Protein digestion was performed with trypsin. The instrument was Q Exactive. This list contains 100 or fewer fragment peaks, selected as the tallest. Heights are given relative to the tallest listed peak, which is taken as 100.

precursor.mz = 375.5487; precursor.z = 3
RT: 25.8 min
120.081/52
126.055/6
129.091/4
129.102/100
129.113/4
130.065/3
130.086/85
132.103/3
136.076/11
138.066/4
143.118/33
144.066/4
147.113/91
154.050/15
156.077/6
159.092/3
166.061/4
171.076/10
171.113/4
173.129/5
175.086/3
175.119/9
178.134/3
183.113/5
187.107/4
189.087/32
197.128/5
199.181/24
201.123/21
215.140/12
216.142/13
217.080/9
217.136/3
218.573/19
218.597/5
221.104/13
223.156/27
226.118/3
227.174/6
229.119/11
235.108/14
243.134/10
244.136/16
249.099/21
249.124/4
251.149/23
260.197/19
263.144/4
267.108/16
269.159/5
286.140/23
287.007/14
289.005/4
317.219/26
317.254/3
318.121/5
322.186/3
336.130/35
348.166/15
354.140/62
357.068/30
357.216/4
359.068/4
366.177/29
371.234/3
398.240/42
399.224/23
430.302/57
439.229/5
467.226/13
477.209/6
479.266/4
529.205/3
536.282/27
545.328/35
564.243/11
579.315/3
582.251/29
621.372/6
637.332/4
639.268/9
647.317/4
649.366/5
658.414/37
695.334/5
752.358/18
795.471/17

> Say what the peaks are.
y1 +K 147.113, y2 +I 260.197, y3 +G 317.219, y4 +L 430.302, y5 +D 545.328, y6 +I 658.414, y7 +H 795.471, y7++ 398.240, b2 +IS 201.123, b4 +EH 467.226, b6 +ID 695.334, y1-H2O 129.102, y1-NH3 130.086, b2-H2O 183.113, a2 173.129, a4 439.229, int. DLG 286.140, int. SEH-H2O 336.130, int. SEH 354.140, int. HID 366.177, int. IDLG 399.224

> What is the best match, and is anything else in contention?
ISEHIDLGIK (prob. 99%)

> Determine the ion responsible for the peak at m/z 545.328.
The m/z 545.328 peak is y5, meaning the last 5 residues (DLGIK), charge 1+.

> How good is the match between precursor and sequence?
The theoretical value, m/z 375.5485, yields a relative error of +0.5 ppm.